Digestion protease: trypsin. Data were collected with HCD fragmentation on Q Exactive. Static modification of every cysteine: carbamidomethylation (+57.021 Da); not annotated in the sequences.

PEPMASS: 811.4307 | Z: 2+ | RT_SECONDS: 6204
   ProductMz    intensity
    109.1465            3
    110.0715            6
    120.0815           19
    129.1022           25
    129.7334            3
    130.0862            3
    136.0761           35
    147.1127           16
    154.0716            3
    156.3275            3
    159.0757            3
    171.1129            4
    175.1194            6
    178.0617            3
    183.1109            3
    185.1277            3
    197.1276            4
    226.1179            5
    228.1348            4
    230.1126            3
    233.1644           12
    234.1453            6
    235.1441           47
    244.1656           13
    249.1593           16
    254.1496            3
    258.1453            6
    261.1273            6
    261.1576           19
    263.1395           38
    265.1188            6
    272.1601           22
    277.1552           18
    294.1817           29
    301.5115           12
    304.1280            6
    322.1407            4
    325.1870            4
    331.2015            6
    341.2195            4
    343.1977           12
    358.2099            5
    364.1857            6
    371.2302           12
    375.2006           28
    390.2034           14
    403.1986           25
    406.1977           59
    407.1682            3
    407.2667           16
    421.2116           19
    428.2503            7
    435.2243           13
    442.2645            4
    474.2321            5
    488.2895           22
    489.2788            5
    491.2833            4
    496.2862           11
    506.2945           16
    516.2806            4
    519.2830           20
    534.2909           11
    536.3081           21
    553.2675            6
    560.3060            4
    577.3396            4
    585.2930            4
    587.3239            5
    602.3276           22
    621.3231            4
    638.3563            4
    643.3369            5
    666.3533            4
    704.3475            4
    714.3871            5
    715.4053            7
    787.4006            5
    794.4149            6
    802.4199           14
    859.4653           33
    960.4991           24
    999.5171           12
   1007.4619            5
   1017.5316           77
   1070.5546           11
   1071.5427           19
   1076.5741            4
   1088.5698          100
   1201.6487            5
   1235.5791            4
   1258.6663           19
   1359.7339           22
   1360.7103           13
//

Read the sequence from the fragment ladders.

The precursor m/z of 811.4307 at charge 2+ translates to a neutral mass of 1620.847 Da.

y series, read from the C-terminus, starting from water plus a proton (19.018):
y1 147.1127: +128.0949 = K
y2 261.1576: +114.0449 = N
y3 375.2006: +114.0430 = N
y4 488.2895: +113.0889 = L/I
y5 602.3276: +114.0381 = N
y6 715.4053: +113.0777 = L/I
y8 859.4653: +144.0600 = maybe G + S; order not shown
y9 960.4991: +101.0338 = T
y10 1017.5316: +57.0325 = G
y11 1088.5698: +71.0382 = A
y12 1201.6487: +113.0789 = L/I
y13 1258.6663: +57.0176 = G
y14 1359.7339: +101.0676 = T
Last y ion to whole peptide (MH+): 262.12 = maybe V + Y; order not shown

In the b series, reading runs from the N-terminus and begins at a proton (1.007):
b2 263.1395: +262.1322 = maybe V + Y; order not shown
b3 364.1857: +101.0462 = T
b4 421.2116: +57.0259 = G
b5 534.2909: +113.0793 = L/I

What the steps support is [262.1322]TGLAGT[144.0600]LNLNNK; they leave the rest open. Mass does not tell L from I, so L stands for either.

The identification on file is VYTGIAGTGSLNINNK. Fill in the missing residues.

VY accounts for the 262.1322 gap (calc. 262.132).
GS accounts for the 144.0600 gap (calc. 144.053).
Its calculated mass is 1620.847 Da, and the precursor gives 1620.847.

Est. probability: 0.99
Explained peaks: {"129.10": "y1-H2O", "130.09": "y1-NH3", "136.08": "immonium Y", "147.11": "y1", "159.08": "TG internal", "171.11": "GI internal", "185.13": "IA internal", "228.13": "LN internal", "230.11": "AGT internal", "235.14": "a2", "254.15": "TGI-H2O internal", "258.15": "GSL internal", "261.16": "y2", "263.14": "b2", "265.12": "YT internal", "272.16": "TGI internal", "304.13": "YTG-H2O internal", "322.14": "YTG internal", "341.22": "LNI internal", "343.20": "TGIA internal", "364.19": "b3", "375.20": "y3", "403.20": "b4-H2O", "421.21": "b4", "428.25": "SLNI internal", "435.22": "YTGI internal", "488.29": "y4", "506.29": "a5", "516.28": "b5-H2O", "534.29": "b5", "585.29": "y5-NH3", "587.32": "b6-H2O", "602.33": "y5", "621.32": "y13-NH3++", "715.41": "y6", "802.42": "prec-H2O++", "859.47": "y8", "960.50": "y9", "999.52": "y10-H2O", "1017.53": "y10", "1070.55": "y11-H2O", "1071.54": "y11-NH3", "1088.57": "y11", "1201.65": "y12", "1258.67": "y13", "1359.73": "y14"}